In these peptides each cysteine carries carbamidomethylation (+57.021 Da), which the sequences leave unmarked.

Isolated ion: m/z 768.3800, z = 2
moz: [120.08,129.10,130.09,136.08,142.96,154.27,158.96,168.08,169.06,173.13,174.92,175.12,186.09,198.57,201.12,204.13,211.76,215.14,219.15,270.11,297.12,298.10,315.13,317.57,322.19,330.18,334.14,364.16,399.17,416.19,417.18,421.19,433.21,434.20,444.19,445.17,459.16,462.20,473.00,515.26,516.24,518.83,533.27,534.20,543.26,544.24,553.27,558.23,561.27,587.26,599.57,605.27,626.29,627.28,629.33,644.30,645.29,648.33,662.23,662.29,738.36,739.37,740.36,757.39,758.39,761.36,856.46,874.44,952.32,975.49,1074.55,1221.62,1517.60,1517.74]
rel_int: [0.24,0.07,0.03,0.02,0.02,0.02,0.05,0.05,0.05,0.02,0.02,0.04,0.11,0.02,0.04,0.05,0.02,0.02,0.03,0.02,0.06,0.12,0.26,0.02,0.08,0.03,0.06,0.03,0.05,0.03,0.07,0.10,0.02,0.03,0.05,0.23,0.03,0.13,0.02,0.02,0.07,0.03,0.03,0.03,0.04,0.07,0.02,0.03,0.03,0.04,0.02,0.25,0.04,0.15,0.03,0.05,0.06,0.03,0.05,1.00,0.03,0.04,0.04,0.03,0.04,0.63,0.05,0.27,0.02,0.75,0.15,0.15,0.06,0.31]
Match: QGEFVTIVGPSGCGK [99%]
Chemical formula: C66H106N18O22S
Theoretical neutral mass: 1534.7450 Da
Cleavages seen: 11 of 14
Protein match: ABC uptake transporter, ATP-binding protein (NVIE_024160, A0A060HT69)
Protein positions: 55-69
Stretches of unproven order: Q1-G2, P10-S11, G14-K15
Assigned peaks: 120.08 (immonium F), 129.10 (y1-H2O+), 130.09 (y1-NH3+), 168.08 (b2-H2O+), 169.06 (b2-NH3+), 173.13 (internal VT-CO), 186.09 (b2+), 201.12 (internal VT), 204.13 (y2+), 215.14 (internal TI), 297.12 (b3-H2O+), 298.10 (b3-NH3+), 315.13 (b3+), 334.14 (internal GEF), 364.16 (y3+), 421.19 (y4+), 433.21 (internal GEFV), 434.20 (a4+), 444.19 (b4-H2O+), 445.17 (b4-NH3+), 459.16 (internal PSGCG), 462.20 (b4+), 533.27 (a5+), 543.26 (b5-H2O+), 544.24 (b5-NH3+), 561.27 (b5+), 587.26 (y6-H2O+), 605.27 (y6+), 644.30 (b6-H2O+), 645.29 (b6-NH3+), 662.29 (y7+), 757.39 (b7-H2O+), 761.36 (y8+), 856.46 (b8-H2O+), 874.44 (y9+), 975.49 (y10+), 1074.55 (y11+), 1221.62 (y12+)

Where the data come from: The sample was taken from Nitrososphaera viennensis EN76. Recorded for this sample: strain: EN76; material: membrane fraction; medium: freshwater medium with ammonium chloride and pyruvate; setting: continuous bioreactor culture; extract: n-dodecyl-beta-D-maltoside solubilised membrane proteins, gel bands. Digestion protease: trypsin. Spectrometer: Q Exactive HF. Peaks come from MaxQuant's processed lists, in which most multiply charged fragments are given as 1+.